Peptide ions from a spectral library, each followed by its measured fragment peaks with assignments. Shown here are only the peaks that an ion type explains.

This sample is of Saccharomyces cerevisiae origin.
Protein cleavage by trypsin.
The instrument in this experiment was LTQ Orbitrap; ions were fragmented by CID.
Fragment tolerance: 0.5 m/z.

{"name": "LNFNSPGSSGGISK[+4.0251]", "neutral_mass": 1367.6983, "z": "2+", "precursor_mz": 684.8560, "mz_array": [228.1,238.3,375.4,465.3,472.3,489.3,548.3,558.3,559.3,562.3,571.3,576.3,577.3,628.4,676.2,696.5,775.4,793.6,794.5,800.4,880.5,881.5,994.5,995.6,1124.5,1141.6,1142.7,1218.5], "intensity_array": [10,3,6,5,4,7,3,14,16,10,15,20,5,6,45,5,4,100,12,3,38,6,34,6,5,31,3,4], "ion": ["b2","y2","b3","y5","b4-NH3","b4","a5","b5-H2O","b5-NH3","y12-H2O^2+","y12^2+","b5","b5 isotope","y13^2+","prec-H2O^2+","y8","y9-H2O","y9","y9 isotope","b8-NH3","y10","y10 isotope","y11","y11 isotope","y12-NH3","y12","y12 isotope","b13"]}
Reliability: 99%

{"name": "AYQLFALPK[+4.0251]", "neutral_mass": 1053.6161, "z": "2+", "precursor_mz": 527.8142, "mz_array": [207.2,235.1,248.2,343.3,361.3,363.1,410.7,432.3,448.2,476.3,492.3,519.1,579.5,623.5,677.3,692.5,694.3,695.3,803.6,807.4,808.4,820.5,821.6,904.5], "intensity_array": [25,27,54,5,62,31,67,23,3,25,9,31,54,11,7,85,71,5,5,100,10,97,3,5], "ion": ["a2","b2","y2","y3-H2O","y3","b3","y7^2+","y4","a4","b4","y8^2+","prec-H2O^2+","y5","b5","b6-NH3","y6","b6","b6 isotope","y7-NH3","b7","b7 isotope","y7","y7 isotope","b8"]}
Reliability: 99%